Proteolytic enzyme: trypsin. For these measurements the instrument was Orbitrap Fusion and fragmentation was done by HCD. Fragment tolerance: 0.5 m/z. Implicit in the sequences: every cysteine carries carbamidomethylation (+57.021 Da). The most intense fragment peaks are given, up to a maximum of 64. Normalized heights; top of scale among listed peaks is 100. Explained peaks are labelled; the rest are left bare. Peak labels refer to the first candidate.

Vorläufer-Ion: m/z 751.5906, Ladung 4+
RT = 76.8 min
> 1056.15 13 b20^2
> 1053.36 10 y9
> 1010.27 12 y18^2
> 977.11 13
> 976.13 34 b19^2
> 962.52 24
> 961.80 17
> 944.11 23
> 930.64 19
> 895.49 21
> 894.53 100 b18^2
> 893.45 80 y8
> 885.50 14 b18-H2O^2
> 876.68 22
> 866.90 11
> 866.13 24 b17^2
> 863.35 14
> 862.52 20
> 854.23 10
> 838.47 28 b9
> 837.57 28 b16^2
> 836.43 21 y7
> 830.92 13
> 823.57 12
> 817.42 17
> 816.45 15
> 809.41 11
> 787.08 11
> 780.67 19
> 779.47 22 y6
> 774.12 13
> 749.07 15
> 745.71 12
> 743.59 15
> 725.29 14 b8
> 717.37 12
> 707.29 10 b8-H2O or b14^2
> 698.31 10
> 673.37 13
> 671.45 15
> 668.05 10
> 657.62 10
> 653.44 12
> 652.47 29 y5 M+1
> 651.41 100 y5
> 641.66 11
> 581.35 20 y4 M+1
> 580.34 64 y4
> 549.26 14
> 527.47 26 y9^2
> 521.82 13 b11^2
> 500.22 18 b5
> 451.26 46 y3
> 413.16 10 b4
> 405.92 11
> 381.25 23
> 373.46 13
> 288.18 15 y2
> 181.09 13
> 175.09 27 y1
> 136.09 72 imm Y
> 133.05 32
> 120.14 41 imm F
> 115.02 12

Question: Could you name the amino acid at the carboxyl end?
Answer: Arginine, symbol R.

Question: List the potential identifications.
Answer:
1. AM[+15.9949]GHSPAGLFGFSHM[+15.9949]LGGYCGGQAEYLR (prob. 99%)